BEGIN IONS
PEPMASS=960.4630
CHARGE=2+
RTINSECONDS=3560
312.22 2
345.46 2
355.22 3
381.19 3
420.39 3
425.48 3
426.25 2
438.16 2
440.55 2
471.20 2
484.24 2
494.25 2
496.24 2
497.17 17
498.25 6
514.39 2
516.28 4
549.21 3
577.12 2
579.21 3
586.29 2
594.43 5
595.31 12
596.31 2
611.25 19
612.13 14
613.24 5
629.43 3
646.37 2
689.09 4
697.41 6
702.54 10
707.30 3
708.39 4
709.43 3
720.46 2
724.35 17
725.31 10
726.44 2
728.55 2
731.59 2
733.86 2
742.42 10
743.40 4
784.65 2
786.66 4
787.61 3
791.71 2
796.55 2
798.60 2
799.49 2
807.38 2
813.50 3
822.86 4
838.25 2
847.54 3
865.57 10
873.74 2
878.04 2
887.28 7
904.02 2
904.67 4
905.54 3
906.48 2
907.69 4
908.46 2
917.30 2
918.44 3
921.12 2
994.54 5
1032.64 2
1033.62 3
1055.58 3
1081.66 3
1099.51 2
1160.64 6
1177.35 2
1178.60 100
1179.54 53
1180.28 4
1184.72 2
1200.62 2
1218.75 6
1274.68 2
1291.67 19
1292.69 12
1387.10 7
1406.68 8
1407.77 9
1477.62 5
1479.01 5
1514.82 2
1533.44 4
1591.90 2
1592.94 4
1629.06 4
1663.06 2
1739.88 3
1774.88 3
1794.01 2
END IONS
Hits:
1. QEANADLPSEYWQIQK [99%]
Chemical formula: C85H126N22O29; Monoisotopic mass: 1918.9061 Da; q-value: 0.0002; Neutral mass: 1918.911 Da; Stretches of unproven order: Q1-E2, A3-A5, Q13-K16
Identified fragments: y9+ (1178.60) | y9+ iso1 (1179.54) | y10+ (1291.67) | b6-H2O+ (611.25) | b7-H2O+ (724.35) | b5-NH3+ (497.17) | y10+ iso1 (1292.69) | y6+ (865.57) | b7+ (742.42) | y5+ (702.54) | y11+ iso1 (1407.77) | y11+ (1406.68) | y9-H2O+ (1160.64) | b11+ (1218.75) | b5-NH3+ iso1 (498.25) | y7+ (994.54) | b7+ iso1 (743.40) | y4+ (516.28) | b6+ (629.43) | y6-H2O+ (847.54) | y8+ (1081.66) | y15-NH3+ (1774.88) | b10+ (1055.58) | b5+ (514.39) | b3-NH3+ (312.22) | y10++ (646.37) | b5-H2O+ (496.24) | y14+ (1663.06)

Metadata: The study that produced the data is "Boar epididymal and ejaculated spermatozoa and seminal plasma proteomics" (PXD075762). Taxon: Sus scrofa domesticus. Sample conditions: strain: Pietrain; material: ejaculated spermatozoa; health: mature fertile; fraction: gel band 3; extract: SDS extraction, SDS-PAGE in-gel tryptic digest. Cleaved with trypsin. Acquisition details: instrument LTQ Orbitrap Velos, fragmentation CID. Expect fragment mass errors of up to 0.5 m/z.